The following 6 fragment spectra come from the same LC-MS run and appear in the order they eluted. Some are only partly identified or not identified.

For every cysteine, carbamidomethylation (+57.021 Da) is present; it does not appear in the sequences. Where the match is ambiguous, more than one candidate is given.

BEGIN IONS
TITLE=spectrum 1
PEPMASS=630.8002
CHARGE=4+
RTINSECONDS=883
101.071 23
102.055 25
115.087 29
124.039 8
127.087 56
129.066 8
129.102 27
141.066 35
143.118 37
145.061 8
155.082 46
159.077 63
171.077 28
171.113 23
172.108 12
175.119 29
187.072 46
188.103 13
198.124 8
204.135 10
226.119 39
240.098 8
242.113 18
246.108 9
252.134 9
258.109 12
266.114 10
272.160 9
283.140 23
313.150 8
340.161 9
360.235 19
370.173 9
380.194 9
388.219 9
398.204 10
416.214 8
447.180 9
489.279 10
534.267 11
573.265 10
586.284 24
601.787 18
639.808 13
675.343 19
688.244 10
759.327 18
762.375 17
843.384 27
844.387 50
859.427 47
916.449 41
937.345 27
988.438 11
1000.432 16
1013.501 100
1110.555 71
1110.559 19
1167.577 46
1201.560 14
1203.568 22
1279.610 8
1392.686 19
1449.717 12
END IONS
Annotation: 101.071 Q immonium; 102.055 E immonium; 127.087 internal GP-28; 129.066 internal GA; 145.061 internal SG; 155.082 internal GP; 159.077 a2; 171.077 internal P(ox)G; 172.108 y3-17^2+; 175.119 y1; 187.072 b2; 198.124 internal PQ-28; 226.119 internal PQ; 242.113 internal P(ox)GA; 246.108 a3; 252.134 internal GPP; 283.140 internal GPQ; 313.150 internal P(ox)GAA; 340.161 internal GPQG; 360.235 y3; 370.173 internal P(ox)GAAG; 380.194 internal PQGP; 489.279 y4; 534.267 internal PQGPPG; 573.265 b6; 639.808 y13-17^2+; 675.343 y6; 759.327 b8; 762.375 y7; 859.427 y8; 916.449 y9; 1000.432 b11; 1013.501 y10; 1110.555 y11; 1167.577 y12; 1392.686 y14; 1449.717 y15
Top hit: GESGNKGEP(ox)GAAGPQGPPGPSGEEGKR (confidence 0.70)

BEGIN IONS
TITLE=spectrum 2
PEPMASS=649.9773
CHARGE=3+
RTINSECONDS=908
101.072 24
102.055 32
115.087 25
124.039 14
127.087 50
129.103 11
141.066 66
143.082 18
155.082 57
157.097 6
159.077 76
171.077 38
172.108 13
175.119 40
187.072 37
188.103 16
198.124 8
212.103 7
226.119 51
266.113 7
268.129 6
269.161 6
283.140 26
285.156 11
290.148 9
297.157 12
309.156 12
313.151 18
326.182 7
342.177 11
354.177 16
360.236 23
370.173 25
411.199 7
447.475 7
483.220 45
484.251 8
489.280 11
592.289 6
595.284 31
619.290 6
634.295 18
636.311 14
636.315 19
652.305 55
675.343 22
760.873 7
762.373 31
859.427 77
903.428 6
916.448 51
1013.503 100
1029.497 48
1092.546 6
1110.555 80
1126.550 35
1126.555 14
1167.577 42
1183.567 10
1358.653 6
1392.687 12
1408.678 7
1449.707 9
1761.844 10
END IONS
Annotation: 101.072 Q immonium; 102.055 E immonium; 115.087 internal AA-28; 127.087 internal GP-28; 143.082 internal AA; 155.082 internal GP; 159.077 a2; 171.077 internal P(ox)G; 172.108 y3-17^2+; 175.119 y1; 187.072 b2; 198.124 internal PQ-28; 226.119 internal PQ; 283.140 internal GPQ; 297.157 internal AAGP; 309.156 internal GPPG; 313.151 internal P(ox)GAA; 354.177 internal AGPQ; 360.236 y3; 370.173 internal P(ox)GAAG; 489.280 y4; 675.343 y6; 760.873 y16^2+; 762.373 y7; 859.427 y8; 916.448 y9; 1013.503 y10; 1092.546 y11-18; 1110.555 y11; 1167.577 y12; 1392.687 y14; 1449.707 y15; 1761.844 y19
Top hit: GEP(ox)GAAGPQGPPGPSGEEGKR (confidence 0.40); alternatively GEPGAAGPQGPP(ox)GPSGEEGKR (confidence 0.30)
The doubt is over which residue is modified.

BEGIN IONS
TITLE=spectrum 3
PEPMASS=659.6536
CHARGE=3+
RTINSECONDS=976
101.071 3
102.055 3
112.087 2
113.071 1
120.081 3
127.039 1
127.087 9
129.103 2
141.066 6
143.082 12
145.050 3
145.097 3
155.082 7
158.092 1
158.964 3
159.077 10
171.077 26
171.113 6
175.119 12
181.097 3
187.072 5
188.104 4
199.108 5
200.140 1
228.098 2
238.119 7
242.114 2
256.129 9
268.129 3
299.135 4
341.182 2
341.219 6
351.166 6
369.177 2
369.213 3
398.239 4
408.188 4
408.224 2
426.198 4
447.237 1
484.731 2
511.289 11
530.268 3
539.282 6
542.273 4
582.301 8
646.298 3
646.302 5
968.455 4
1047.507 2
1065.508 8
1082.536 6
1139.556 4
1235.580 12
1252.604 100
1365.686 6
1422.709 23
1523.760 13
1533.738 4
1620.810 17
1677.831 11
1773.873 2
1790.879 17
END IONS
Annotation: 102.055 E immonium; 112.087 R-17 immonium; 127.087 internal GP-28; 143.082 internal P(ox)G-28; 155.082 internal GP; 158.092 y1-17; 159.077 a2; 171.077 internal P(ox)G; 171.113 internal GL; 175.119 y1; 181.097 internal PT-18; 187.072 b2; 199.108 internal PT; 228.098 internal GGP(ox); 238.119 internal GPT-18; 242.114 internal P(ox)GA; 256.129 internal GPT; 268.129 internal P(ox)GP; 299.135 internal GP(ox)GA; 341.182 internal GLP(ox)G; 369.177 internal P(ox)GPT; 369.213 internal PTGL; 426.198 internal P(ox)GPTG; 484.731 y10-17^2+; 530.268 y6; 539.282 internal P(ox)GPTGL; 968.455 y10-17; 1065.508 y11-17; 1082.536 y11; 1139.556 y12; 1235.580 y13-17; 1252.604 y13; 1365.686 y14; 1422.709 y15; 1523.760 y16; 1620.810 y17; 1677.831 y18; 1790.879 y19
Top hit: GEP(ox)GPTGLP(ox)GPP(ox)GERGGP(ox)GAR (confidence 0.75)

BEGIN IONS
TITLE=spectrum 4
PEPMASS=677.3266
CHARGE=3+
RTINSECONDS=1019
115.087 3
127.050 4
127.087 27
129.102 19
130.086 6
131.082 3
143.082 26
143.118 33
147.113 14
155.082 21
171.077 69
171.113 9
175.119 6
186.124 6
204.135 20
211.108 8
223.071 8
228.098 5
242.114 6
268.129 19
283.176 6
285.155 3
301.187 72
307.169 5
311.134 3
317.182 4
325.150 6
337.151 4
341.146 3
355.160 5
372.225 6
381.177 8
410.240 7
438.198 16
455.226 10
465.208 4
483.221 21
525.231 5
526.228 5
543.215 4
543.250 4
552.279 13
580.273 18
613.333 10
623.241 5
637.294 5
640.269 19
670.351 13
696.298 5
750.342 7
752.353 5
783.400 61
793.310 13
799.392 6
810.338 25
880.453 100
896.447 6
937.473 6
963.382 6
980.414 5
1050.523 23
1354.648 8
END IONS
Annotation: 127.087 internal GP-28; 129.102 y1-18; 130.086 y1-17; 143.082 internal P(ox)G-28; 143.118 a2; 147.113 y1; 155.082 internal GP; 171.077 internal P(ox)G; 171.113 b2; 186.124 y2-18; 204.135 y2; 211.108 internal PP(ox); 228.098 internal NP(ox); 242.114 internal GPS; 268.129 internal P(ox)GP; 283.176 y3-18; 301.187 y3; 307.169 y7^2+; 325.150 internal GPP(ox)G; 355.160 internal PP(ox)GS; 372.225 y4; 381.177 internal P(ox)GPP(ox); 438.198 internal P(ox)GPP(ox)G; 483.221 internal P(ox)GPSGA; 525.231 internal P(ox)GPP(ox)GS; 526.228 internal PP(ox)GSNG; 543.215 internal P(ox)GSNGN; 613.333 y7; 670.351 y8; 783.400 y9; 880.453 y10; 937.473 y11; 1050.523 y12
Top hit: GLP(ox)GPP(ox)GSNGNP(ox)GPP(ox)GPSGAPGK (confidence 0.65)

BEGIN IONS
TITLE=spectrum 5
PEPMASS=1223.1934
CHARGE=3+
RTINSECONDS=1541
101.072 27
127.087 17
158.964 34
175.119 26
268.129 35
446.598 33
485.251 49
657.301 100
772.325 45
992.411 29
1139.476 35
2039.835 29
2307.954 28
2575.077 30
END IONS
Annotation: none made
Top hit: unassigned

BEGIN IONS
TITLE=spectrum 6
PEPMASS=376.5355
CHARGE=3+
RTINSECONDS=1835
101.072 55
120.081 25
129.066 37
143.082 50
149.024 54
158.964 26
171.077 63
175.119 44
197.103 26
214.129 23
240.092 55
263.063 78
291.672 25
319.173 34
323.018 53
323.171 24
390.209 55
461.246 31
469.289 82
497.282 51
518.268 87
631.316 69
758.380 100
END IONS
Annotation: 175.119 y1; 197.103 b2-17; 214.129 b2; 319.173 y3; 390.209 y4; 461.246 y5; 469.289 a5; 497.282 b5; 518.268 y6; 631.316 y7
Top hit: GRP(ox)GLP(ox)GAAGSR (confidence 0.70)

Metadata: Source organism: Equus caballus. Sample details: material: superficial digital flexor tendon interfascicular matrix; time: 1-2 years. Protease used: trypsin. Instrument | Q Exactive.